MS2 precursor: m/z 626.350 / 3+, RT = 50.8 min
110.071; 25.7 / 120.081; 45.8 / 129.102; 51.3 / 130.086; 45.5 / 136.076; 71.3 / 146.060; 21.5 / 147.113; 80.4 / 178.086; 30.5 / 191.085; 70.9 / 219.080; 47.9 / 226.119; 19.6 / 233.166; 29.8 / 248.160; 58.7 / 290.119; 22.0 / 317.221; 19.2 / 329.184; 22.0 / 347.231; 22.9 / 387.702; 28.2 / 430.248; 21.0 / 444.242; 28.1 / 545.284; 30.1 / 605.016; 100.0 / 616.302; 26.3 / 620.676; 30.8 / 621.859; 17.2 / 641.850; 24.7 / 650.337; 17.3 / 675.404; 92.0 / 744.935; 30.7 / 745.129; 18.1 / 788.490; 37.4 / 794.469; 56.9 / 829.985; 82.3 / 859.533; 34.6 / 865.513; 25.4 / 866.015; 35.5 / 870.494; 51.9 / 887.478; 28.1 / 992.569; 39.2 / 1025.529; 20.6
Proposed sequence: M(+15.99)AAVQRTLMALGSLAVTK (0.99)
Molecular formula: C80H145N23O24S2
Observed mass: 1876.028 Da
Residues the ladder does not order: Q5-T7, G12-A15
Labelled peaks: 147.113 [y1]; 248.160 [y2]; 347.231 [y3]; 675.404 [y7]; 788.490 [y8]; 859.533 [y9]; 744.935 [y14++]; 794.469 [y15++]; 829.985 [y16++]; 865.513 [y17++]; 219.080 [b2]; 290.119 [b3]; 387.702 [b7++]; 887.478 [b8]; 444.242 [b8++]; 545.284 [b10++]; 129.102 [y1-H2O]; 130.086 [y1-NH3]; 226.119 [b3-CH4SO]; 191.085 [a2]; 605.016 [precursor-CH4SO+++]; 620.676 [precursor-NH3+++]; 329.184 [int. ALGS]; 866.015 [y17++ M+1]

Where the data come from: The sample was taken from Homo sapiens. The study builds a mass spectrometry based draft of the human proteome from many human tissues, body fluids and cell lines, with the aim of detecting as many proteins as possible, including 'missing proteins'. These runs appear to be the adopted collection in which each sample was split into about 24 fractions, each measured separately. The fragmentation method was HCD.